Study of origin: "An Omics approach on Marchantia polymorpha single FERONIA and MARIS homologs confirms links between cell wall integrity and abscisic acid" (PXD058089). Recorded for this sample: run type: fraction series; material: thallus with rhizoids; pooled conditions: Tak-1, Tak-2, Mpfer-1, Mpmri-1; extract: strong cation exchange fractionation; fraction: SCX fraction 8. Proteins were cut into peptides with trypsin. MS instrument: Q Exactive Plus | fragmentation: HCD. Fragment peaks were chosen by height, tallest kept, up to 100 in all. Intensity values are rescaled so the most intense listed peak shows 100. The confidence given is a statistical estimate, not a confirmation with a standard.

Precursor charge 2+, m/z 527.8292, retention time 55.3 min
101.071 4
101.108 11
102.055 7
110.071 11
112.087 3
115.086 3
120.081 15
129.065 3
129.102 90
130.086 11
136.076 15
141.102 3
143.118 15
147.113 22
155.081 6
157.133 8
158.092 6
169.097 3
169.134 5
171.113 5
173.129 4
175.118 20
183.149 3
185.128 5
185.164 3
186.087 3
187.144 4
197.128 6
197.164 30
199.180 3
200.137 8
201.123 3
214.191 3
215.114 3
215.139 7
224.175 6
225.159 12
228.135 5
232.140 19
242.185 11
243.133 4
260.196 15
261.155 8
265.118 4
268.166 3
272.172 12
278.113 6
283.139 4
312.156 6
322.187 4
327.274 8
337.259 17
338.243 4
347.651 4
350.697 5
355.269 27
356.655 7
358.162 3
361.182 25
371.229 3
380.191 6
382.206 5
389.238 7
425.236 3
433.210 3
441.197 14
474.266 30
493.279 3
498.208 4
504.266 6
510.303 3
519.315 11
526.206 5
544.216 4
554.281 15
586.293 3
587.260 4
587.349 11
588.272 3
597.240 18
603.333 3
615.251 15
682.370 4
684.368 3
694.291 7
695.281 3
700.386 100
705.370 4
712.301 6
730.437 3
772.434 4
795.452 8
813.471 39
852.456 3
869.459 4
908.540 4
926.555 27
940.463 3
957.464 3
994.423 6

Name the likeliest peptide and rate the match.
KLIPVDELK
Est. probability: 99%
Alternative assignments: n/a

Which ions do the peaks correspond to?
| m/z | ion |
|---|---|
| 101.108 | a1 |
| 102.055 | imm(E) |
| 129.102 | y1-H2O |
| 130.086 | y1-NH3 |
| 147.113 | y1 |
| 214.191 | a2 |
| 224.175 | b2-H2O |
| 225.159 | b2-NH3 |
| 242.185 | b2 |
| 260.196 | y2 |
| 312.156 | int. PVD |
| 327.274 | a3 |
| 337.259 | b3-H2O |
| 338.243 | b3-NH3 |
| 350.697 | y6²⁺ |
| 355.269 | b3 |
| 358.162 | int. DEL |
| 371.229 | y3-H2O |
| 389.238 | y3 |
| 425.236 | int. IPVD |
| 441.197 | int. PVDE |
| 504.266 | y4 |
| 519.315 | precursor-NH3²⁺ |
| 554.281 | int. PVDEL |
| 603.333 | y5 |
| 682.370 | y6-H2O |
| 700.386 | y6 |
| 795.452 | b7 |
| 813.471 | y7 |
| 908.540 | b8 |
| 926.555 | y8 |

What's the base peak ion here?
m/z 700.386 = y6; the last 6 residues (PVDELK), charge 1+.

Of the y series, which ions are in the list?
y1, y2, y3, y4, y5, y6, y7 and y8.

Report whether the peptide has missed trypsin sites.
After K1; 1 in total.